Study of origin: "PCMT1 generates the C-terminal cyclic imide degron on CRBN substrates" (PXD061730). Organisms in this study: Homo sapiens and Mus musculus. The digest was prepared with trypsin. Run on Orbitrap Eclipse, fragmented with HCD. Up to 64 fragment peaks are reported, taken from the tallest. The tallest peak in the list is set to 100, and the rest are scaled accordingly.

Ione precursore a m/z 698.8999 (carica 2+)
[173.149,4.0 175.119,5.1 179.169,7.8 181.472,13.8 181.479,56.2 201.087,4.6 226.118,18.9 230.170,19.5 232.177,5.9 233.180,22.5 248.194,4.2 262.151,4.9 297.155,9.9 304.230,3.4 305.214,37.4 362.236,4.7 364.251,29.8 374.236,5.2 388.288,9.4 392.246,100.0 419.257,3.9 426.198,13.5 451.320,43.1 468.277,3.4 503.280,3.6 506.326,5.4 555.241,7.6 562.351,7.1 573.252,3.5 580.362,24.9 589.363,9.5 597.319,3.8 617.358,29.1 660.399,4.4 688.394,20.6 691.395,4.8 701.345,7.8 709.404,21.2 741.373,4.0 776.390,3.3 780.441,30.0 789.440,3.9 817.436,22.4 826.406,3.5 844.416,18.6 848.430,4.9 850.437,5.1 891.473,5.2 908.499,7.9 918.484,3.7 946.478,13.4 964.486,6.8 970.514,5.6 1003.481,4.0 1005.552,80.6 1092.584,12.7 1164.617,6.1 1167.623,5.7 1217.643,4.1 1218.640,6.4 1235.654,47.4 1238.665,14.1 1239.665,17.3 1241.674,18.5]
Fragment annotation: 451.320: y1 +K(tmtpro), 580.362: y2 +E, 709.404: y3 +E, 780.441: y4 +A, 908.499: y5 +Q, 1005.552: y6 +P, 503.280: y6²⁺, 392.246: b1 +(tmtpro)-S, 617.358: b3 +PQ, 688.394: b4 +A, 817.436: b5 +E, 946.478: b6 +E, 562.351: y2-H2O, 691.395: y3-H2O, 891.473: y5-NH3, 364.251: a1, 589.363: a3, 660.399: a4, 789.440: a5, 918.484: a6, 201.087: int. AE, 226.118: int. PQ, 297.155: int. PQA, 426.198: int. PQAE, 555.241: int. PQAEE, 305.214: intact tag
Interpretation: (tmtpro)-SPQAEEK(tmtpro) (99%)
Mods: a TMTpro tag on the N-terminus and a TMTpro tag on K7 | Calculated mass: 1395.7855 Da | Mass error: -0.2 ppm | Share of listed intensity explained: 59% | Cleavages seen: 6 of 6 | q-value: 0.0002 | Neutral mass: 1395.785 Da